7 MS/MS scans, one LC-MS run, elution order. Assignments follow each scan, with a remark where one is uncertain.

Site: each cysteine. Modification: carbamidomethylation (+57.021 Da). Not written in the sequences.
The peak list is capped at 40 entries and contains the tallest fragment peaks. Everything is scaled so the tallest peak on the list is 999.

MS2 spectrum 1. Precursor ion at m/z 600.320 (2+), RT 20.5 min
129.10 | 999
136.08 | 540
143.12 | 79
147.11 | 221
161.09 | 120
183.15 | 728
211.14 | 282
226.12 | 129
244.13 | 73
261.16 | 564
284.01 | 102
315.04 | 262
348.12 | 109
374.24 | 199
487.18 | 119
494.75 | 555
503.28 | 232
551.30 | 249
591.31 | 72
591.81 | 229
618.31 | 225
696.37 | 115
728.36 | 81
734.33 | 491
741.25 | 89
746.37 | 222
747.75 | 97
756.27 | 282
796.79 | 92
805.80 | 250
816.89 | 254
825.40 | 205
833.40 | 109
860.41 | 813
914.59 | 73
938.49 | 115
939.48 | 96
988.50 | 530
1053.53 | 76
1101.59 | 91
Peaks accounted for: 147.11 y1 +K, 261.16 y2 +N, 374.24 y3 +I, 503.28 y4 +E, 618.31 y5 +D, 746.37 y6 +Q, 860.41 y7 +N, 988.50 y8 +K, 494.75 y8^2, 1101.59 y9 +L, 551.30 y9^2, 211.14 b2 +PL, 696.37 b6, 825.40 b7 +E, 938.49 b8 +I, 129.10 y1-H2O, 244.13 y2-NH3, 728.36 y6-H2O, 183.15 a2, 591.31 precursor-NH3^2, 487.18 int NQDE, 591.81 precursor-NH3^2 isotope
Candidate: PLKNQDEINK picked at isotope +1
Match probability: 0.90
Modified residues: none; Explained intensity: 68%; Cleavages seen: 9 of 9; Protein's organism: Homo sapiens; Observed mass: 1198.625 Da (M+1 peak)

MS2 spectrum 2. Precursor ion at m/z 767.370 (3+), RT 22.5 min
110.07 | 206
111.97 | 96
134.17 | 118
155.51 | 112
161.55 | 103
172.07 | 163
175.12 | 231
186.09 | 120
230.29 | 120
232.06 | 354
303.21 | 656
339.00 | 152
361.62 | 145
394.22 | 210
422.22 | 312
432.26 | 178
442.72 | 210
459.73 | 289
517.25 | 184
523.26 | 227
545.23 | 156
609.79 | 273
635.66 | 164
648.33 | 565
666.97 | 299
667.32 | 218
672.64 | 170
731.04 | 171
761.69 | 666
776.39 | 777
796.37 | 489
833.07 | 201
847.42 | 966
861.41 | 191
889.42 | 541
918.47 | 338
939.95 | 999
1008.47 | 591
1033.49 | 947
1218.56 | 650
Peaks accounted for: 175.12 y1 +R, 303.21 y2 +K, 432.26 y3 +E, 648.33 y5 +SE, 776.39 y6 +Q, 847.42 y7 +A, 918.47 y8 +A, 459.73 y8^2, 1033.49 y9 +D, 517.25 y9^2, 1218.56 y11 +GQ, 609.79 y11^2, 796.37 y15^2, 889.42 y17^2 +SV, 939.95 y18^2 +T, 1008.47 y19^2 +H, 172.07 b2 +GN, 422.22 b4 +LH, 523.26 b5 +T, 861.41 b18-H2O^2, 394.22 a4, 761.69 precursor-NH3^3, 186.09 int QG, 110.07 Imm-H
Candidate: GNLHTSVSSAQGQDAAQSEEKR
Match probability: 0.99
Modified residues: none; Explained intensity: 79%; Cleavages seen: 14 of 21; Protein's organism: Homo sapiens; Observed mass: 2299.088 Da

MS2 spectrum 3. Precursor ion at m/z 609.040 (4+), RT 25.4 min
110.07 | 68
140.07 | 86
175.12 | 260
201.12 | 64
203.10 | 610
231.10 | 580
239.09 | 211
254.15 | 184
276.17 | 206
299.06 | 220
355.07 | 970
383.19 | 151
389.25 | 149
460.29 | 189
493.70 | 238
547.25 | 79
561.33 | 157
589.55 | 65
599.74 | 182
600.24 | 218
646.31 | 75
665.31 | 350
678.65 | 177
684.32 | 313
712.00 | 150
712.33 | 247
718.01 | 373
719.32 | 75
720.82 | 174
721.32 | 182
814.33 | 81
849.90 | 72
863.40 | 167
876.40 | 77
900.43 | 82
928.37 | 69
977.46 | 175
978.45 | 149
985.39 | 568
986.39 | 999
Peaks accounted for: 175.12 y1 +R, 547.25 y4 +EQD, 646.31 y5 +V, 876.40 y7 +ET, 977.46 y8 +T, 665.31 y12^2, 849.90 y15^2 +QIQ, 900.43 y16^2 +T, 684.32 y19^3 +GGH, 718.01 y20^3 +T, 383.19 b4, 863.40 b9, 720.82 y13-NH3^2, 254.15 a3, 110.07 Imm-H, 721.32 y13-NH3^2 isotope
Candidate: (pyro)-QAVTGGHTQIQAGSHTETVEQDR
Match probability: 0.99
Modified residues: cyclisation to pyroglutamate on the N-terminus; Explained intensity: 29%; Cleavages seen: 11 of 22; Protein's organism: Homo sapiens; Observed mass: 2432.131 Da

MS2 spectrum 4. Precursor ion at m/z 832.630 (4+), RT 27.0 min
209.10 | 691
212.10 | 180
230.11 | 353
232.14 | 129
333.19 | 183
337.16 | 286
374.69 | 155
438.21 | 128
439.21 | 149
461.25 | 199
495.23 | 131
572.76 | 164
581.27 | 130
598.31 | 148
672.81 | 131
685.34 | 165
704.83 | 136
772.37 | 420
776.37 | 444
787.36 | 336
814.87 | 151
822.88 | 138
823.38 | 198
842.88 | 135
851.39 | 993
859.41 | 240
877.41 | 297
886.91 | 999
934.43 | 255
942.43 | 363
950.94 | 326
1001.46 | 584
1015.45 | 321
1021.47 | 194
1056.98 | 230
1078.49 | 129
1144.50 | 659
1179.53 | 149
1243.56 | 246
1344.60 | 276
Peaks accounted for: 232.14 y2 +GR, 333.19 y3 +T, 461.25 y4 +Q, 685.34 y6 +SH, 772.37 y7 +S, 1015.45 y9 +QD, 1144.50 y10 +E, 572.76 y10^2, 1243.56 y11 +V, 1344.60 y12 +T, 672.81 y12^2, 787.36 y14^2 +TQ, 822.88 y15^2 +A, 851.39 y16^2 +G, 886.91 y17^2 +A, 950.94 y18^2 +Q, 1001.46 y19^2 +T, 842.88 y16-NH3^2, 942.43 y18-NH3^2, 1056.98 y20-NH3^2, 1179.53 y23-NH3^2, 212.10 int QT-H2O, 230.11 int QT, 823.38 y15^2 isotope
Candidate: (ac)-HQTGETVTGSGTQTQAGATQTVEQDSSHQTGR
Match probability: 0.99
Modified residues: acetylation on the N-terminus; Explained intensity: 68%; Cleavages seen: 15 of 31; Protein's organism: Homo sapiens; Observed mass: 3326.491 Da

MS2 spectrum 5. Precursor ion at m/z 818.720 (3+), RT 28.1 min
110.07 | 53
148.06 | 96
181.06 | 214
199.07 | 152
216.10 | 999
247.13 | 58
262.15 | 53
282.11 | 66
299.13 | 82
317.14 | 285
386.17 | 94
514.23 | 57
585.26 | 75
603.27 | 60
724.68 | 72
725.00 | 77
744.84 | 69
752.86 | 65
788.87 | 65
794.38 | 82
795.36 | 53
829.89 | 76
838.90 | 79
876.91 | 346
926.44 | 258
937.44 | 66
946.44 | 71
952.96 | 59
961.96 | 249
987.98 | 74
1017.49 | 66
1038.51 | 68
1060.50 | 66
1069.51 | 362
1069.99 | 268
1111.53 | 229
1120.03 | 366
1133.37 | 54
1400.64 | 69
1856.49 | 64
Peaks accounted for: 148.06 y1 +E, 247.13 y2 +V, 1400.64 y13, 876.91 y17^2, 926.44 y18^2 +V, 961.96 y19^2 +A, 1069.51 y21^2 +SQ, 1120.03 y22^2 +T, 216.10 b2 +SQ, 317.14 b3 +T, 603.27 b6 +SQA, 788.87 y15-H2O^2, 952.96 y19-H2O^2, 1017.49 y20-NH3^2, 1060.50 y21-H2O^2, 1111.53 y22-NH3^2, 199.07 b2-NH3, 299.13 b3-H2O, 386.17 b4-H2O, 514.23 b5-H2O, 585.26 b6-H2O, 110.07 Imm-H
Candidate: SQTSQAVTGGHTQIQAGSHTETVE
Match probability: 0.90
Modified residues: none; Explained intensity: 73%; Cleavages seen: 8 of 23; Protein's organism: Homo sapiens; Observed mass: 2453.138 Da

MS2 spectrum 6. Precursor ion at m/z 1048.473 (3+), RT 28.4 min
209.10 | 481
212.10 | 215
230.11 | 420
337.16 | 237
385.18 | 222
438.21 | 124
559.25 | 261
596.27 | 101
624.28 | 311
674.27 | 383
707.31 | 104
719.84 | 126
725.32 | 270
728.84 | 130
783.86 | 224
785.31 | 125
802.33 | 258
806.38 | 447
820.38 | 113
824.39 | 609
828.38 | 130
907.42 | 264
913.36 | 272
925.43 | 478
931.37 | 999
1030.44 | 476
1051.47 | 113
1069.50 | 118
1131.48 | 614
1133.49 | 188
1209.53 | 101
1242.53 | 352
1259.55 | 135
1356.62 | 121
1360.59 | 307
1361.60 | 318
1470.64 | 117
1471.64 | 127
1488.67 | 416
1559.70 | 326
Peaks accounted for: 385.18 y3 +HQT, 559.25 y5 +SS, 674.27 y6 +D, 802.33 y7 +Q, 931.37 y8 +E, 1030.44 y9 +V, 1131.48 y10 +T, 1259.55 y11 +Q, 1360.59 y12 +T, 1488.67 y14 +GA, 1559.70 y15 +A, 209.10 b2 +AH, 337.16 b3 +Q, 438.21 b4 +T, 624.28 b6 +GE, 725.32 b7 +T, 824.39 b8 +V, 925.43 b9 +T, 1069.50 b11 +GS, 728.84 b15^2, 828.38 b17^2 +QA, 230.11 y2-H2O, 785.31 y7-NH3, 913.36 y8-H2O, 1242.53 y11-NH3, 1470.64 y14-H2O, 1471.64 y14-NH3, 707.31 b7-H2O, 806.38 b8-H2O, 907.42 b9-H2O, 1051.47 b11-H2O, 1209.53 b13-H2O, 719.84 b15-H2O^2, 783.86 b16-H2O^2, 1361.60 y12 isotope
Candidate: AHQTGETVTGSGTQTQAGATQTVEQDSSHQT
Match probability: 0.99
Modified residues: none; Explained intensity: 93%; Cleavages seen: 20 of 30; Protein's organism: Homo sapiens; Observed mass: 3142.397 Da

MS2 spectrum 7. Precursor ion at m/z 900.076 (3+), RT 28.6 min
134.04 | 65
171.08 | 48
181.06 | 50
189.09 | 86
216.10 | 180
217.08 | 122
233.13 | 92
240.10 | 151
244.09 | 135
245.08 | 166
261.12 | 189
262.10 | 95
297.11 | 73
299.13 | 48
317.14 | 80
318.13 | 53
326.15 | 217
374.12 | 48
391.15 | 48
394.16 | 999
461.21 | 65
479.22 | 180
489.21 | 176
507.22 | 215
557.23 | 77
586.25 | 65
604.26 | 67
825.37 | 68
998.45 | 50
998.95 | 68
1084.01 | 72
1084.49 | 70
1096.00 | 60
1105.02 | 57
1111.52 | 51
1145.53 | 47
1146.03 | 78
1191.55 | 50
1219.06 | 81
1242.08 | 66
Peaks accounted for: 134.04 y1 +D, 262.10 y2 +Q, 391.15 y3 +E, 998.45 y19^2, 1191.55 y23^2, 1242.08 y24^2 +T, 216.10 b2 +SQ, 317.14 b3 +T, 604.26 b6 +SQ(deam)A, 1105.02 b22^2, 1219.06 b24^2 +VE, 244.09 y2-H2O, 245.08 y2-NH3, 374.12 y3-NH3, 299.13 b3-H2O, 586.25 b6-H2O, 1096.00 b22-H2O^2, 1145.53 b23-H2O^2, 1146.03 b23-NH3^2, 318.13 int TSQ(deam), 326.15 int SHT, 998.95 y19^2 isotope
Candidate: SQTSQ(deam)AVTGGHTQIQAGSHTETVEQD
Match probability: 0.35
Competing matches: SQTSQAVTGGHTQIQ(deam)AGSHTETVEQD, probability 0.30; SQTSQAVTGGHTQ(deam)IQAGSHTETVEQD, probability 0.20
Protein's organism: Homo sapiens; Observed mass: 2697.206 Da

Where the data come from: The sample originates from Homo sapiens. Which fragmentation method? HCD.